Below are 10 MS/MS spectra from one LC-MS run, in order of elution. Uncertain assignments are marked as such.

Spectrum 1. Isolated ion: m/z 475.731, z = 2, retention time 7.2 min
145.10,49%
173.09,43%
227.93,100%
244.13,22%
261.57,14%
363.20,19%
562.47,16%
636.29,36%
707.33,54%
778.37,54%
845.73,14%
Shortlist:
  TAAASADSTR: fairly confident
Assigned peaks:
y3	363.20
y6	636.29
y7	707.33
y8	778.37
b2	173.09
b3	244.13
a2	145.10

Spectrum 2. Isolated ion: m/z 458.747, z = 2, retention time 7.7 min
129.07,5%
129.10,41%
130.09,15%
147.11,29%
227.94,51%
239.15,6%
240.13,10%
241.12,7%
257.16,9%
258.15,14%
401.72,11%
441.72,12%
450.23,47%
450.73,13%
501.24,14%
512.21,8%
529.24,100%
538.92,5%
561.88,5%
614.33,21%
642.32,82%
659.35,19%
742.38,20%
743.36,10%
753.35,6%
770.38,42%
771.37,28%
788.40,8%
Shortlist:
  KEQQQQK: leaning
Assigned peaks:
y1	147.11
y5	659.35
y6	788.40
b2	258.15
b5	642.32
b6	770.38
y1-H2O	129.10
y1-NH3	130.09
y2-H2O	257.16
y6-NH3	771.37
b2-H2O	240.13
b2-NH3	241.12
b6-NH3	753.35
a5	614.33
a6	742.38
parent-NH3 2+	450.23

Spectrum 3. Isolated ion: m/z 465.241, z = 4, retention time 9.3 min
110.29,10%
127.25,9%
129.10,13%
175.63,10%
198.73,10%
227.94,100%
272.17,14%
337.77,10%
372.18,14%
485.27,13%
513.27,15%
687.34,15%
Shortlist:
  KQDLSEDQEEKQKPR: tentative
Assigned peaks:
y2	272.17
y11 2+	687.34
b3	372.18
b4	485.27
y8-NH3 2+	513.27

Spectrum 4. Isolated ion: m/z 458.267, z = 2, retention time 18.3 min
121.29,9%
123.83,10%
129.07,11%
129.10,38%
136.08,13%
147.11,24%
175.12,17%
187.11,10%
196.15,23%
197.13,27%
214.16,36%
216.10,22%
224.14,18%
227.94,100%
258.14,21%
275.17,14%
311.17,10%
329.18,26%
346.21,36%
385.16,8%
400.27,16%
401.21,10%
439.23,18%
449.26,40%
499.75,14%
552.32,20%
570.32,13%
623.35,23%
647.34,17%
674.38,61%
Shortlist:
  QISQLAQK: fairly confident
Assigned peaks:
y1	147.11
y2	275.17
y3	346.21
y6	674.38
b3	329.18
b5	570.32
y1-H2O	129.10
y2-NH3	258.14
b2-H2O	224.14
b3-H2O	311.17
b4-H2O	439.23
b5-H2O	552.32
b6-H2O	623.35
a2	214.16
parent-H2O 2+	449.26
int SQ	216.10

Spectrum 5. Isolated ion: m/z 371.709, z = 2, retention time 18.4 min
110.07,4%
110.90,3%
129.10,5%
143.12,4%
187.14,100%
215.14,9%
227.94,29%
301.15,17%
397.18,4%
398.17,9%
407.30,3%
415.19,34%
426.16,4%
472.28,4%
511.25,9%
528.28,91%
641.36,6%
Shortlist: no confident match

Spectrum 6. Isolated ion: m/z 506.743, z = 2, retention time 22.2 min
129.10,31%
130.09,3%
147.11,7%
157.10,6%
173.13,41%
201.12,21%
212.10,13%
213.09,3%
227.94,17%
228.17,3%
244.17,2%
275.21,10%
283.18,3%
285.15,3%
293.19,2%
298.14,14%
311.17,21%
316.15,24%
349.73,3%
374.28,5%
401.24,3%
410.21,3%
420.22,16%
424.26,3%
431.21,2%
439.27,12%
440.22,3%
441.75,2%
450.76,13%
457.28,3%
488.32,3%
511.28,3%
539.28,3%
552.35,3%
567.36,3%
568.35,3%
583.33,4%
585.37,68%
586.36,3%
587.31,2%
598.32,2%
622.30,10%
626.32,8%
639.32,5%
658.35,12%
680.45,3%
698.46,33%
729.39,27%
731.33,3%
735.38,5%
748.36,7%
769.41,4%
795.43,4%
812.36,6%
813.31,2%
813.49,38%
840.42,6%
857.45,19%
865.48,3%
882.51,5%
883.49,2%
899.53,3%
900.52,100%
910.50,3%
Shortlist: not identified

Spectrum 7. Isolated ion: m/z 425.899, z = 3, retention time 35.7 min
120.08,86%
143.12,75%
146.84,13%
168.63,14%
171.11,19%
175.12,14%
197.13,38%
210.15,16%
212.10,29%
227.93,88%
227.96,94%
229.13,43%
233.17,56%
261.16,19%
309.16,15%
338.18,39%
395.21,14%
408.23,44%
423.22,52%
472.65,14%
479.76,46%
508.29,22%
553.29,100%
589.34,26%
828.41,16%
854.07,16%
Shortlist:
  AVFILDNDGRR: fairly confident
Assigned peaks:
y1	175.12
y5 2+	309.16
y7 2+	423.22
y8 2+	479.76
y9 2+	553.29
b2	171.11
a2	143.12
int FI-CO	233.17
int FI	261.16
immonium F	120.08

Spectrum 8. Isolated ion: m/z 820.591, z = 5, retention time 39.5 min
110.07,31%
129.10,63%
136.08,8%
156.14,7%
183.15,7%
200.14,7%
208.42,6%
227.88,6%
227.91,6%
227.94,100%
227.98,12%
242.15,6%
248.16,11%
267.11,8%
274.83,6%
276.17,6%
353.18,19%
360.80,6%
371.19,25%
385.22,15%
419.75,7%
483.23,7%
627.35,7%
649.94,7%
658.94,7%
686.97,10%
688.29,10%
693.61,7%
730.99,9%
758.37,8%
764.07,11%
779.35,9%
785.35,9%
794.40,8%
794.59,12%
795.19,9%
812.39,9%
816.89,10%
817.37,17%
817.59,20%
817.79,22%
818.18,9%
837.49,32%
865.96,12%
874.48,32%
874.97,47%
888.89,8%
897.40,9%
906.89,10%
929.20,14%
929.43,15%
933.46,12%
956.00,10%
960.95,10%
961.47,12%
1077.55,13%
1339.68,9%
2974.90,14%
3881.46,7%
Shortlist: not identified

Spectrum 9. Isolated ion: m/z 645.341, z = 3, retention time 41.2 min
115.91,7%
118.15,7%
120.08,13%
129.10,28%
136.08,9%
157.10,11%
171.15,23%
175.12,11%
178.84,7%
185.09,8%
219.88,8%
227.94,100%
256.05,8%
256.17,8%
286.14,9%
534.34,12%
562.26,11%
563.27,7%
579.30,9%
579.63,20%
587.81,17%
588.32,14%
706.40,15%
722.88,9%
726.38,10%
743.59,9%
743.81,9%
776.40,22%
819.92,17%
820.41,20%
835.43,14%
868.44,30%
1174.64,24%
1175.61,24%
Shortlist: none found

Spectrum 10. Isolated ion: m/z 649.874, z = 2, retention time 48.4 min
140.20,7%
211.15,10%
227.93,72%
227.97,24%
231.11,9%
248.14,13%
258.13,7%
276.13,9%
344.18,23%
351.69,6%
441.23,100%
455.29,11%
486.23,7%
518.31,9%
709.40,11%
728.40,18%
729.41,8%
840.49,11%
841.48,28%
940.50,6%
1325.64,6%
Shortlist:
  QFIDKLLPPID: fairly confident
Assigned peaks:
y3	344.18
y4	441.23
b2	276.13
b2-H2O	258.13
b4-H2O	486.23
b6-NH3	728.40
b7-H2O	840.49
b7-NH3	841.48
b9-NH3 2+	518.31
a2	248.14
int LP	211.15

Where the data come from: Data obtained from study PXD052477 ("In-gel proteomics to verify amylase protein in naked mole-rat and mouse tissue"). Species listed for the study: Mus musculus and Heterocephalus glaber. The sample: extract: in-gel tryptic digest. Digestion enzyme: trypsin. Note that the data were acquired on Orbitrap Exploris 480 with HCD fragmentation.